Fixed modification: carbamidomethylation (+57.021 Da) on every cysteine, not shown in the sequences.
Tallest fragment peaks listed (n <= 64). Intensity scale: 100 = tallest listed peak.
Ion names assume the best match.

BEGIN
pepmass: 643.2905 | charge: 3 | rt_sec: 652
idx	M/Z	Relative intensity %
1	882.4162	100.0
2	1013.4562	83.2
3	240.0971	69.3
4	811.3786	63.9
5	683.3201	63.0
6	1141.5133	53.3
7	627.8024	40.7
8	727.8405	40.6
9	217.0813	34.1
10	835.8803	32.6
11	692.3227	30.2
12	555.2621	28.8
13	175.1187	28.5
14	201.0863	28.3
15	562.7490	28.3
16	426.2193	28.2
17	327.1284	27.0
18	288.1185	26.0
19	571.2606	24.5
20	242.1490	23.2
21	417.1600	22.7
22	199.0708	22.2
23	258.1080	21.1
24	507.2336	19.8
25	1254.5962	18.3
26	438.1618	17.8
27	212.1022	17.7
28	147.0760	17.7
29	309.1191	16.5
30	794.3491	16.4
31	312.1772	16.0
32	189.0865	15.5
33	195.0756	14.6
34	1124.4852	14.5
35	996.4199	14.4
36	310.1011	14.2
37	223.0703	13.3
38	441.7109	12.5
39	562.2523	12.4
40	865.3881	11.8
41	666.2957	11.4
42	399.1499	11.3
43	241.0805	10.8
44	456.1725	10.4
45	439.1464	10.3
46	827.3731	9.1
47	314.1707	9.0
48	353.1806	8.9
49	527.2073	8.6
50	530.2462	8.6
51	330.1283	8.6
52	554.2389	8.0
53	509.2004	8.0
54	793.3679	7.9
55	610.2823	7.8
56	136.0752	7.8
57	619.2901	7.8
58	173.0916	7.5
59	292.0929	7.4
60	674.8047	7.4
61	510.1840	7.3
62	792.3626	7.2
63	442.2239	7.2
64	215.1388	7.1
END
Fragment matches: 175.1187 y1; 312.1772 y2; 426.2193 y3; 555.2621 y4; 683.3201 y5; 811.3786 y6; 882.4162 y7; 441.7109 y7²⁺; 1013.4562 y8; 507.2336 y8²⁺; 1141.5133 y9; 571.2606 y9²⁺; 1254.5962 y10; 627.8024 y10²⁺; 692.3227 y11²⁺; 727.8405 y12²⁺; 792.3626 y13²⁺; 835.8803 y14²⁺; 258.1080 b2; 666.2957 y5-NH3; 793.3679 y6-H2O; 794.3491 y6-NH3; 865.3881 y7-NH3; 996.4199 y8-NH3; 1124.4852 y9-NH3; 562.2523 y9-H2O²⁺; 562.7490 y9-NH3²⁺; 619.2901 y10-NH3²⁺; 827.3731 y14-NH3²⁺; 240.0971 b2-H2O; 241.0805 b2-NH3; 327.1284 b3-H2O; 456.1725 b4-H2O; 527.2073 b5-H2O; 173.0916 int(EA-CO); 189.0865 int(SE-CO); 199.0708 int(SE-H2O); 201.0863 int(EA); 217.0813 int(SE); 242.1490 int(LQ); 288.1185 int(SEA); 314.1707 int(AEL); 330.1283 int(EAE); 417.1600 int(SEAE)
Call: EQSEAELQMAQQENHR
Certainty: 99%
Modifications: none
Calculated monoisotopic mass: 1926.8490 Da
Precursor error: +0.3 ppm
Backbone bonds with an ion: 14 of 15
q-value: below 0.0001
Observed mass: 1926.850 Da
Residues whose order the peaks leave open: E1-Q2

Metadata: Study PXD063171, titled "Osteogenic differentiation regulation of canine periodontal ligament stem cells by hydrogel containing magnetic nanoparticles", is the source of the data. The sample material stems from Canis lupus lupus. Experimental condition: material: periodontal ligament stem cells. Cleavage enzyme: trypsin. Instrument = Q Exactive.